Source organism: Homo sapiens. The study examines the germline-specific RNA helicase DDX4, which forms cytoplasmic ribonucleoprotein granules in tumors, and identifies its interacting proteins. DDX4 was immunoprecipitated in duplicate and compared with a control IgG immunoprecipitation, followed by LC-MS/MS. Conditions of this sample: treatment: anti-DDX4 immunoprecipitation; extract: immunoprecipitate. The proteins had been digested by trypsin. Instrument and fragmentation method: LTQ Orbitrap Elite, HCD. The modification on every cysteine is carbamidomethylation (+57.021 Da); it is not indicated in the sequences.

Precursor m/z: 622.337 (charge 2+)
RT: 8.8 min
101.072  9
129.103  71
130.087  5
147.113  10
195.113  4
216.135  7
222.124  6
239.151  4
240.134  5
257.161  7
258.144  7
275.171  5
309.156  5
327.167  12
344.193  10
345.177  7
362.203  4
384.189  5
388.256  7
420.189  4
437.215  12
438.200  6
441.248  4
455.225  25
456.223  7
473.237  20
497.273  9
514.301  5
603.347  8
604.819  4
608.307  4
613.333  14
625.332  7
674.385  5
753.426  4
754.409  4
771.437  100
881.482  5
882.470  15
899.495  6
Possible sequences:
- ESKQPASQLQK - secure
Formula: C52H90N16O19
Monoisotopic mass: 1242.6568 Da
Share of listed intensity explained: 86%
From protein: MICOS complex subunit MIC60 (IMMT, Q16891)
Location: 120-130
Protein's organism: Homo sapiens
Order not shown by the fragments: E1-S2, S7-Q8
Matched peaks: 771.437 is y(7), 129.103 is y(1)-H2O, 455.225 is b(4)-H2O, 473.237 is b(4), 882.470 is y(8)-NH3, 613.333 is prec-H2O++, 327.167 is b(3)-H2O, 147.113 is y(1), 344.193 is int SKQ, 101.072 is Imm-Q, 497.273 is int PASQL, 603.347 is y(5), 216.135 is int SK, 257.161 is y(2)-H2O, 345.177 is b(3), 625.332 is int PASQLQ, 388.256 is y(3), 258.144 is y(2)-NH3, 899.495 is y(8), 275.171 is y(2), 130.087 is y(1)-NH3, 514.301 is y(9)++, 674.385 is y(6), 384.189 is int QPAS, 881.482 is y(8)-H2O, 754.409 is y(7)-NH3, 441.248 is y(8)-H2O++, 753.426 is y(7)-H2O